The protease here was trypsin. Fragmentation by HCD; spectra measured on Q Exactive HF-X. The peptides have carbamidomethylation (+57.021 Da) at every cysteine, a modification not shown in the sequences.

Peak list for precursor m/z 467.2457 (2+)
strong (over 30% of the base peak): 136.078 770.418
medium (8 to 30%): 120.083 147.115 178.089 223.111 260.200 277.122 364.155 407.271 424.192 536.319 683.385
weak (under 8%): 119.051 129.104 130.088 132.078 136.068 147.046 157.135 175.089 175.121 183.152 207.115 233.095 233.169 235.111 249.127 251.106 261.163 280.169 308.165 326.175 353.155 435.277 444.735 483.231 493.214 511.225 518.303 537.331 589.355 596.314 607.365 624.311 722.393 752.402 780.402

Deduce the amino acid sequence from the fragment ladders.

With m/z 467.2457 and charge 2+, the precursor has a neutral mass of 932.477 Da.

Reading from the C-terminal end, the y series starts at water plus a proton (19.018):
y1 147.115: +128.097 = K
y2 260.200: +113.085 = L/I
y3 407.271: +147.071 = F
y4 536.319: +129.048 = E
y5 683.385: +147.066 = F
y6 770.418: +87.033 = S
MH+ minus the last y ion: 163.07 = Y

Peptide matched to the spectrum: YSFEFIK, computed mass 932.464 Da. The mass differences alone cannot distinguish L from I.

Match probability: 99%
Fragment annotation: 147.115 -> y1; 260.200 -> y2; 407.271 -> y3; 536.319 -> y4; 683.385 -> y5; 770.418 -> y6; 251.106 -> b2; 129.104 -> y1-H2O; 130.088 -> y1-NH3; 518.303 -> y4-H2O; 752.402 -> y6-H2O; 233.095 -> b2-H2O; 223.111 -> a2; 207.115 -> int. SF-CO; 233.169 -> int. FI-CO; 235.111 -> int. SF; 249.127 -> int. FE-CO; 261.163 -> int. FI; 277.122 -> int. FE; 364.155 -> int. SFE; 424.192 -> int. FEF; 511.225 -> int. SFEF; 120.083 -> Imm-F; 136.078 -> Imm-Y